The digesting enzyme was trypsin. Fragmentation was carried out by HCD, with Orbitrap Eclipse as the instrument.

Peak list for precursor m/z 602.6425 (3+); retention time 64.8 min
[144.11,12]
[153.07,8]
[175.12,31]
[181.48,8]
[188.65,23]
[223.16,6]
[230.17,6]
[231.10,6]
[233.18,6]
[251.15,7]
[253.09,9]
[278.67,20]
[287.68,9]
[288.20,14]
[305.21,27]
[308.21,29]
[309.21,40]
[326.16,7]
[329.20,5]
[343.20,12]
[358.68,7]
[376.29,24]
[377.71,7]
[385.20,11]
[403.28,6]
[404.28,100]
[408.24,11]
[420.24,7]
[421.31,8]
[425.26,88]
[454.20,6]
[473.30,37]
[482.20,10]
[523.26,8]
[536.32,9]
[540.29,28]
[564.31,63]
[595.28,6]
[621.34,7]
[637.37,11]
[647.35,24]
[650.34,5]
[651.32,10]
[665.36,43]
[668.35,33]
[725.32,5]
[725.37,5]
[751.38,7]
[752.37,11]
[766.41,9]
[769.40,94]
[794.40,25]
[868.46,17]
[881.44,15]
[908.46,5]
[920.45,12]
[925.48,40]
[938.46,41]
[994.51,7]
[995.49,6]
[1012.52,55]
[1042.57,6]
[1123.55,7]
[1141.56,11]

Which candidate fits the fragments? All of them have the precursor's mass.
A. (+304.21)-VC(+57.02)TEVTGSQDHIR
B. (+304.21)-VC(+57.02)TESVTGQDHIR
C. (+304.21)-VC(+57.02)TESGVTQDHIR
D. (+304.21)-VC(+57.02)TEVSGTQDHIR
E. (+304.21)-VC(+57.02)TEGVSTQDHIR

Which one? C, (+304.21)-VC(+57.02)TESGVTQDHIR. The b and y ion matches total 12 for A, 14 for B, 17 for C, 13 for D and 13 for E.

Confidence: 99%
What each peak is:
b1	404.28
y6	769.40
y3	425.26
b2	564.31
y9	1012.52
b3	665.36
b6	938.46
y8	925.48
y5	668.35
y1	175.12
y4	540.29
tag ion	305.21
b4	794.40
a1	376.29
b3-18	647.35
y7	868.46
b5	881.44
y2	288.20
b6-18	920.45
y3-17	408.24
y10	1141.56
y6^2	385.20
a3	637.37
y6-17	752.37
int. TQDH	482.20
y5-17	651.32
a4	766.41
int. DH	253.09
a2	536.32
y4-17	523.26
y6-18	751.38
y9-18	994.51
int. HI	251.15
y5-17^2	326.16
y10-18	1123.55
int. TE	231.10
int. HI-28	223.16
y9-17	995.49
y8-17	908.46
y5-18	650.34